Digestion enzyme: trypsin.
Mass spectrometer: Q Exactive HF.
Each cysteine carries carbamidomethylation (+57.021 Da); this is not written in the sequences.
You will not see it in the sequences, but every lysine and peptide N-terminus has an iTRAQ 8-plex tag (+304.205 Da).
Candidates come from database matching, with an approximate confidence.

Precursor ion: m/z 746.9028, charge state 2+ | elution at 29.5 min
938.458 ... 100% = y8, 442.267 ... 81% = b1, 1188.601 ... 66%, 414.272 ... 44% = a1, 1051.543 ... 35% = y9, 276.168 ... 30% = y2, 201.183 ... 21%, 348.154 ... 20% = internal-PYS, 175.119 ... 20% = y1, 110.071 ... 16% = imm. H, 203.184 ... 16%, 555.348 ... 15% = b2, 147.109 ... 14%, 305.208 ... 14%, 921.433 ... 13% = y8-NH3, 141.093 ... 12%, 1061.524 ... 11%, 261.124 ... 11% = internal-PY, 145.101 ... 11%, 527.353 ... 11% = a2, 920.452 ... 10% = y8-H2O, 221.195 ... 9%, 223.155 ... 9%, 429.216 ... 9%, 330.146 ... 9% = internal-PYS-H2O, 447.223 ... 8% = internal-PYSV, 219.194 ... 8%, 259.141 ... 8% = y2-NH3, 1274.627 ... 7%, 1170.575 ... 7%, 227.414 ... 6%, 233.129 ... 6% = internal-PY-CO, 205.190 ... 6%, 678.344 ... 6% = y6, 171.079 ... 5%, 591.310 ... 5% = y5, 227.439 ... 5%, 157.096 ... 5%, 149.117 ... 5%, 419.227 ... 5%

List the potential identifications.
* HIPYSVSETR [99%]

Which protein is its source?
Canopy FGF signaling regulator 4 (CNPY4, A0A452G4V9), residues 82 to 91.

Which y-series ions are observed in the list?
y1, y2, y5, y6, y8 and y9.

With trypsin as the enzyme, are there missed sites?
Zero missed sites.

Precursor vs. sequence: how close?
The computed m/z is 746.9067; the error is therefore -5.2 ppm.